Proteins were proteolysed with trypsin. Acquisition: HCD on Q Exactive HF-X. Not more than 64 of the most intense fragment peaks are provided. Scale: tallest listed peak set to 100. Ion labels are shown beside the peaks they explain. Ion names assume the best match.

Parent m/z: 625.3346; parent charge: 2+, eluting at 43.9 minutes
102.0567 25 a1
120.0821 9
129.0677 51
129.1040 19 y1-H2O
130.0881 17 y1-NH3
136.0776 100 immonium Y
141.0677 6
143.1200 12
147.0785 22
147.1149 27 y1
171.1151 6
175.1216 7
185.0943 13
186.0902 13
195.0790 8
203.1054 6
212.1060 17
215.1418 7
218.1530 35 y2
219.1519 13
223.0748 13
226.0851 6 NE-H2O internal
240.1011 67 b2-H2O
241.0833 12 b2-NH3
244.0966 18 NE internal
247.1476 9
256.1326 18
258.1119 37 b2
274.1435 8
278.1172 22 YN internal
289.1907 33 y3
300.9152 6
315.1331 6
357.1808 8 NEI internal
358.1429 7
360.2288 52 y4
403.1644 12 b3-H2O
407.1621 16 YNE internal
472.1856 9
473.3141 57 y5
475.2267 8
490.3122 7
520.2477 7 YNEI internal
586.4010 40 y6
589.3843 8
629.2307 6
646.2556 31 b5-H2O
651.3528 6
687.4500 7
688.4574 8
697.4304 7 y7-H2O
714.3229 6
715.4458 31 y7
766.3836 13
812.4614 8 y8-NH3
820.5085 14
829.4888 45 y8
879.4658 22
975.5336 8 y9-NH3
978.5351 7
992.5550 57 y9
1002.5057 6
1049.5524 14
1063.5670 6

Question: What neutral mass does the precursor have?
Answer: Neutral mass = 2 × (m/z − 1.00728) = 1248.655 Da.

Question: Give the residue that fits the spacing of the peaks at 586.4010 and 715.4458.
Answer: Gap of 129.0448 observed, consistent with residue mass 129.0426 for glutamate (E).

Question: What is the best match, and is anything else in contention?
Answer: EQYNEILAAAK
How sure: high, 99%

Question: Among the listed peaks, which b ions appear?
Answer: b2.